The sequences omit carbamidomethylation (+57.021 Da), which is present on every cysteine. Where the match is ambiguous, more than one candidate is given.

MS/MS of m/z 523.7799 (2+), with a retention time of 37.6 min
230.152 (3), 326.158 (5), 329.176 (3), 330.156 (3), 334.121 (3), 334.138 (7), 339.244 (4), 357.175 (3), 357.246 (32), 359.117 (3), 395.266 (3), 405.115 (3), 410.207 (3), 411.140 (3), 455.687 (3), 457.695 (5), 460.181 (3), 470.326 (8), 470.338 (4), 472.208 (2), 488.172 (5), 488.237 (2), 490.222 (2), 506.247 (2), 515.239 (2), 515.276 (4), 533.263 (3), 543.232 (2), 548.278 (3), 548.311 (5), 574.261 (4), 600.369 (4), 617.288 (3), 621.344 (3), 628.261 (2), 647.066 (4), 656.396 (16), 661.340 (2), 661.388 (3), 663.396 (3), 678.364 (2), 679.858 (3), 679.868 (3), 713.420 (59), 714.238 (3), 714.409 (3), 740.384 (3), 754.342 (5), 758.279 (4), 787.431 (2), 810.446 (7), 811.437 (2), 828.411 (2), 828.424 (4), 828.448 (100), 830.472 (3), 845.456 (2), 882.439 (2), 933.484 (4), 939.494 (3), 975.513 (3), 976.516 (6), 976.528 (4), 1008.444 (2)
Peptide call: AFDGGEIPIK [0.99]
Modified residues: none; Calculated monoisotopic mass: 1045.5444 Da; Precursor error: +0.8 ppm; Matched intensity: 58%; From protein: Tetratricopeptide repeat protein (NEF87_004616, A0ABY6I0I9); Residues: 406-415; Organism: Candidatus Lokiarchaeum; Order not fixed by the main ion series: G5-E6, P8-K10
Interpreted peaks: [(828.448, "y8"), (713.420, "y7"), (357.246, "y3"), (656.396, "y6"), (810.446, "y8-H2O"), (334.138, "b3"), (470.338, "y4"), (515.276, "precursor-NH3++"), (975.513, "y9"), (359.117, "internal DGGE"), (357.175, "internal GGEI"), (882.439, "b9-H2O")]

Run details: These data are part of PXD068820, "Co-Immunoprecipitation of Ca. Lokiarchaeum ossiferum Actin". Origin (species): Candidatus Lokiarchaeum ossiferum. Sample details: material: formaldehyde-crosslinked cell lysate; treatment: anti-Lokiactin antibody pull-down; extract: immunoprecipitation, on-bead digest. The proteins underwent trypsin digestion. The mass spectrometer used for acquisition was timsTOF HT.